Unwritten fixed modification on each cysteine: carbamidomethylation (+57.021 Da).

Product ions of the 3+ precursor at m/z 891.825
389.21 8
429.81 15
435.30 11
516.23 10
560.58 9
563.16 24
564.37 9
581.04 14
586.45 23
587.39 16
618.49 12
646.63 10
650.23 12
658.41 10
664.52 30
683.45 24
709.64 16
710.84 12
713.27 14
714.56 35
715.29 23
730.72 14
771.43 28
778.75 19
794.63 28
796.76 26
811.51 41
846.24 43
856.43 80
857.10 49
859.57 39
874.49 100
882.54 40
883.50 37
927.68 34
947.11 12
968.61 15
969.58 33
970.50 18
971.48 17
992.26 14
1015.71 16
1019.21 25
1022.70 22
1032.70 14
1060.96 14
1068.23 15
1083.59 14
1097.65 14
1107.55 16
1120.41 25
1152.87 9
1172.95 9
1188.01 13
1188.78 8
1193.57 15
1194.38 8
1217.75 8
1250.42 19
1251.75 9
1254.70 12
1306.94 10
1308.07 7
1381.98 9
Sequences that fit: no reliable match
Precursor neutral mass: 2672.453 Da

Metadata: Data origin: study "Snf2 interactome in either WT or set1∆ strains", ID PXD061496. In terms of species, the sample is from Saccharomyces cerevisiae. The sample: material: Snf2-GFP affinity purification; extract: GFP nanobody pull-down, in-gel trypsin digest. The proteins underwent trypsin digestion. Analysis was carried out on Orbitrap Fusion. Low-resolution MS/MS; allow 0.5 m/z on fragment masses.